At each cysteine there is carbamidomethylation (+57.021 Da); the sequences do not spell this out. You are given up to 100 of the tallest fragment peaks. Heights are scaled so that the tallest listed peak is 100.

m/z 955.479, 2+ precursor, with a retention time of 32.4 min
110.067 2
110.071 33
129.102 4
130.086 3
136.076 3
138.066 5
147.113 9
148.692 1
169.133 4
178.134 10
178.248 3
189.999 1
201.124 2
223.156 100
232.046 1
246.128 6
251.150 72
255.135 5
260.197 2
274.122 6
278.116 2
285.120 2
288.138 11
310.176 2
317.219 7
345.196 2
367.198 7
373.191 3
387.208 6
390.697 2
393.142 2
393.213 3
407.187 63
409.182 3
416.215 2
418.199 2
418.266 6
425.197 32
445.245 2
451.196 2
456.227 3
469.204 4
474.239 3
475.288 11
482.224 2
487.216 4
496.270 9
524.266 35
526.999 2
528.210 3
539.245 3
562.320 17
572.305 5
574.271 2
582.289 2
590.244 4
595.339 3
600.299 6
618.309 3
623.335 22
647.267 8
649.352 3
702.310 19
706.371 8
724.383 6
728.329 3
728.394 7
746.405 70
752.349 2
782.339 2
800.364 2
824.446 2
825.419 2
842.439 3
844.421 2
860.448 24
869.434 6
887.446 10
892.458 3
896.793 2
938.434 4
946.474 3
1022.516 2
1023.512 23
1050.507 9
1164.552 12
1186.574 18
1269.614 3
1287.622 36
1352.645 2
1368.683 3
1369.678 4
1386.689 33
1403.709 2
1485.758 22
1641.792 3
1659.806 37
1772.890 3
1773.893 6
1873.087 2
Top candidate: no reliable match

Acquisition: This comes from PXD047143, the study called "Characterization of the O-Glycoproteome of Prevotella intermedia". Organism: Prevotella intermedia ATCC 25611 = DSM 20706. Sample details: strain: ATCC 25611. Protease used: trypsin. The instrument in this experiment was Orbitrap Fusion Lumos.